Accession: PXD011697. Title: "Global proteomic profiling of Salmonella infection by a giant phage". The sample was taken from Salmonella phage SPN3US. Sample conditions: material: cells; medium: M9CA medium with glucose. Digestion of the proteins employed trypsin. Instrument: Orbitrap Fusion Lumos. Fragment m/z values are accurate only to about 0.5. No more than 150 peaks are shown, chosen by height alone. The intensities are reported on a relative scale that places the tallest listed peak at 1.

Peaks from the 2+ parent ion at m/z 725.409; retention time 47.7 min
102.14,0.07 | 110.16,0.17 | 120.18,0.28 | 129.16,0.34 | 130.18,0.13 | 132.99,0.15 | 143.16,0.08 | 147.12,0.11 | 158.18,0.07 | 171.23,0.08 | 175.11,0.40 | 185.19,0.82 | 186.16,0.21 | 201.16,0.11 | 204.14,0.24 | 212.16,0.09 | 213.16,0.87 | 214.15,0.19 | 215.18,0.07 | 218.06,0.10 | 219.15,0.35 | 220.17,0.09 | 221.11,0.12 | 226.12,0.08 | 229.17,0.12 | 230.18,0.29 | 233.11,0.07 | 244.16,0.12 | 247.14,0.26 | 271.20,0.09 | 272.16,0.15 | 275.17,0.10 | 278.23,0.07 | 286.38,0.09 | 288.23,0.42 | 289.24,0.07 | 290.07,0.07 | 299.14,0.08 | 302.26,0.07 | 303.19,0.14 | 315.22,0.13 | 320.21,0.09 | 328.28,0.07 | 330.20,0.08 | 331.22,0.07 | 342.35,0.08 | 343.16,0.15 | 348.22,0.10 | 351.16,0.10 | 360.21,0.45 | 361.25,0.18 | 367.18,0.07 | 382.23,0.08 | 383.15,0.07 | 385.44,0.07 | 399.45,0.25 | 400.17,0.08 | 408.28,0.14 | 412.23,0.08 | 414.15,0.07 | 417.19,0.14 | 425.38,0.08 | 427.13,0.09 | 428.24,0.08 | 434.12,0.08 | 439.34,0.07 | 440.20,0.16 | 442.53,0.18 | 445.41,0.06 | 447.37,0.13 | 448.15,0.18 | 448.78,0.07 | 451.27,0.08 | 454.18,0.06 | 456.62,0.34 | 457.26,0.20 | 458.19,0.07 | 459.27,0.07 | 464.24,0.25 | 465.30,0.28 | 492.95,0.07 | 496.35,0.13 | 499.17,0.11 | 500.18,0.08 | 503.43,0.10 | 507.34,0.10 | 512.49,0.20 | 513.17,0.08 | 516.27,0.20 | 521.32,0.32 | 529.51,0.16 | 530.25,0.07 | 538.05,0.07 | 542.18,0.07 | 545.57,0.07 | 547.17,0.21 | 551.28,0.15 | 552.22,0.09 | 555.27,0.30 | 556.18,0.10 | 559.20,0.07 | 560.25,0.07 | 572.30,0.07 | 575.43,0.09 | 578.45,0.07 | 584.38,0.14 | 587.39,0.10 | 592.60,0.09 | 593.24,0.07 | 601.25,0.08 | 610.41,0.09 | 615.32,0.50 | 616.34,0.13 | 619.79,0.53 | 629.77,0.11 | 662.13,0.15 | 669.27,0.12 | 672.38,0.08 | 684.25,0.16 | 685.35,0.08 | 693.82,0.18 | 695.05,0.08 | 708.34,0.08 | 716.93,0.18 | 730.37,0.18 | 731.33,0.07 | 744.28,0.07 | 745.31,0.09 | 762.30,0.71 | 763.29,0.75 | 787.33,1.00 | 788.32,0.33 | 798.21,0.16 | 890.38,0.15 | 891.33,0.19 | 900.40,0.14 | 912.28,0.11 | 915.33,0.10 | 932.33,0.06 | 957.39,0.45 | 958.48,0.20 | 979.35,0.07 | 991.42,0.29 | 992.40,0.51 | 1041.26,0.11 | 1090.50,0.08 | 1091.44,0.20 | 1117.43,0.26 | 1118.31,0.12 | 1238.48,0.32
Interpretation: IVFVTKPNSPYGK
Confidence: 0.99
Mods: none
Molecular formula: C69H108N16O18
Monoisotopic mass: 1448.8028 Da
Source protein: Putative GNAT family acetyltransferase (SPN3US_0095, G5DEI8)
Location: 3-15
Organism: Salmonella phage
Order not shown by the fragments: I1-V2, P7-N8
Annotated peaks: 120.18 imm(F) | 129.16 y(1)-H2O | 147.12 y(1) | 185.19 a(2) | 204.14 y(2) | 213.16 b(2) | 360.21 b(3) | 367.18 y(3) | 459.27 b(4) | 464.24 y(4) | 496.35 y(9)^2 | 551.28 y(5) | 560.25 b(5) | 619.79 y(11)^2 | 744.28 y(7)-H2O | 762.30 y(7) | 890.38 y(8) | 991.42 y(9) | 1090.50 y(10)